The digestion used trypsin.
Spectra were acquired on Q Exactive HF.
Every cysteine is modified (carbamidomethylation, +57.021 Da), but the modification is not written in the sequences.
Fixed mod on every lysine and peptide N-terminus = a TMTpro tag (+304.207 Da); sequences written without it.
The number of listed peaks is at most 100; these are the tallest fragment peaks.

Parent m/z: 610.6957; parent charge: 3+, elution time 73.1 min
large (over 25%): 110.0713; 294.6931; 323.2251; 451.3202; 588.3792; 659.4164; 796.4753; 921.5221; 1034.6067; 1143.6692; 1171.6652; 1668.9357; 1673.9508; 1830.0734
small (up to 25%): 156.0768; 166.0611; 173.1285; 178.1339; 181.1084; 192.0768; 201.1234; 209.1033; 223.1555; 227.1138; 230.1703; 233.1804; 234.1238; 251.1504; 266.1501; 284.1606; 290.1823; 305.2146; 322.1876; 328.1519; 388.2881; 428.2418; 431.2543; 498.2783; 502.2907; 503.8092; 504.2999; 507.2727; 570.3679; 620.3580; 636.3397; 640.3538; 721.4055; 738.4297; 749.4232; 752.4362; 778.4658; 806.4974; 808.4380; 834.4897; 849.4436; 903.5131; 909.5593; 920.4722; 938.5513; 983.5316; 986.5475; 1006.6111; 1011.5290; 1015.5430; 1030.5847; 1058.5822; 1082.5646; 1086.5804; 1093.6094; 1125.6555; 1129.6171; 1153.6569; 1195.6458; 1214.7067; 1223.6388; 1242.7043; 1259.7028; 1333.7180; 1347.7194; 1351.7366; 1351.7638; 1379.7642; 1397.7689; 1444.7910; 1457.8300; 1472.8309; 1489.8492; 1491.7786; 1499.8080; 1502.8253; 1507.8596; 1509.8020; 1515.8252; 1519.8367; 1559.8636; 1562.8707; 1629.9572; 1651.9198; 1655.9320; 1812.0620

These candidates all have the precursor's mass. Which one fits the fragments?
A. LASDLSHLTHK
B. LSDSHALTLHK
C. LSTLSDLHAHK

C
In terms of matched b and y ions, the counts are 5 for A, 7 for B and 12 for C.

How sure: 0.99
Peak labels: {"H immonium": 110.0713, "internal LS-CO": 173.1285, "internal HA-CO": 181.1084, "internal LS": 201.1234, "internal HA": 209.1033, "internal LH-CO": 223.1555, "internal LH": 251.1504, "y2++": 294.6931, "whole tag": 305.2146, "internal LHA": 322.1876, "y1+": 451.3202, "y2-H2O+": 570.3679, "y2+": 588.3792, "y3+": 659.4164, "y4-H2O+": 778.4658, "y4+": 796.4753, "b5+": 806.4974, "b6-H2O+": 903.5131, "y5+": 909.5593, "b6+": 921.5221, "a7+": 1006.6111, "b7+": 1034.6067, "y7-H2O+": 1093.6094, "a8+": 1143.6692, "b8-H2O+": 1153.6569, "b8+": 1171.6652, "a9+": 1214.7067, "b9+": 1242.7043, "a10+": 1351.7638, "b10+": 1379.7642, "p+": 1830.0734}